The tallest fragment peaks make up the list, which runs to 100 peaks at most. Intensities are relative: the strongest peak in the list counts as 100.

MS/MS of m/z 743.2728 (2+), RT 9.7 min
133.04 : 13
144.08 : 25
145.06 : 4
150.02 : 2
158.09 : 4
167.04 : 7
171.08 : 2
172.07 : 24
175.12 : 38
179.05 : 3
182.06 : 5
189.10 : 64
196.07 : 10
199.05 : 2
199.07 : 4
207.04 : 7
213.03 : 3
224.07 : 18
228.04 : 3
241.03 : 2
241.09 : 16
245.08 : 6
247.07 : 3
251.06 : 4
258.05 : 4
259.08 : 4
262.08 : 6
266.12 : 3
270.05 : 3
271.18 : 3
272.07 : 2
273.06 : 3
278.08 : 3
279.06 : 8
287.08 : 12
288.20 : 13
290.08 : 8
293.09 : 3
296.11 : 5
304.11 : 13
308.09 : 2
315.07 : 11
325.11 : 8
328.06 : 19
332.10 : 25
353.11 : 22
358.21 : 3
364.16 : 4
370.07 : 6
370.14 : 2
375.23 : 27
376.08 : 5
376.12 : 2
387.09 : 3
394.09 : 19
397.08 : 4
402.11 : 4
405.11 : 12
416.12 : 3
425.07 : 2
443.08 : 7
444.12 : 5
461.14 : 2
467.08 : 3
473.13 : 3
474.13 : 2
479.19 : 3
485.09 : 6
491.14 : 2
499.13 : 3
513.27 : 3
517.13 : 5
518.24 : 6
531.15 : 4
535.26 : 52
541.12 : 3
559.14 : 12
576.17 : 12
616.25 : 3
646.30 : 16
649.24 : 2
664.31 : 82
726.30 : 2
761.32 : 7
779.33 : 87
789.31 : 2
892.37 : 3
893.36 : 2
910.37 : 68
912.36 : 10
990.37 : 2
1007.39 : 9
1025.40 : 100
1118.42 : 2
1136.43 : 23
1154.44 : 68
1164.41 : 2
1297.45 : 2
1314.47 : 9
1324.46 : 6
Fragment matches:
175.12 y(1)
288.20 y(2)
375.23 y(3)
535.26 y(4)
664.31 y(5)
779.33 y(6)
910.37 y(7)
1025.40 y(8)
1154.44 y(9)
1314.47 y(10)
172.07 b(1)
332.10 b(2)
576.17 b(4)
158.09 y(1)-17
271.18 y(2)-17
358.21 y(3)-17
518.24 y(4)-17
646.30 y(5)-18
761.32 y(6)-18
892.37 y(7)-18
1007.39 y(8)-18
1136.43 y(9)-18
1297.45 y(10)-17
315.07 b(2)-17
444.12 b(3)-17
559.14 b(4)-17
144.08 a(1)
304.11 a(2)
245.08 int ED
247.07 int DM
262.08 int C(cam)E-28
272.07 int C(cam)E-18
290.08 int C(cam)E
376.12 int EDM
387.09 int C(cam)ED-18
405.11 int C(cam)ED
491.14 int EDMD
133.04 imm. C(cam)
Best candidate: (cam)-NC(cam)EDMDEC(cam)SIR
Reliability: 0.90
Lower-ranked matches: none close
Molecular formula: C54H88N18O25S3
Cleavages seen: 10 of 10
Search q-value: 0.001
Precursor neutral mass: 1484.531 Da
Residues the ladder does not order: none

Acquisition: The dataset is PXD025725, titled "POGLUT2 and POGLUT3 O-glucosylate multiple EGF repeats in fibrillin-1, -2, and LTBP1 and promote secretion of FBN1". The sample was obtained from Homo sapiens. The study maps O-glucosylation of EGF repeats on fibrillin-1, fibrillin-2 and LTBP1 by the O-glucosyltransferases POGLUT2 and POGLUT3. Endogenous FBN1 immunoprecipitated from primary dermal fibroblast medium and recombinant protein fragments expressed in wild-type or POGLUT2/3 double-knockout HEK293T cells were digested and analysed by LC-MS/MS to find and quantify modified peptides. Recorded for this sample: strain: HEK293T; material: recombinant protein purified from conditioned medium; genotype: wild type; protein: FBN1 N-terminal fragment. Protein digestion was performed with trypsin. Spectra were recorded on Q Exactive using HCD fragmentation.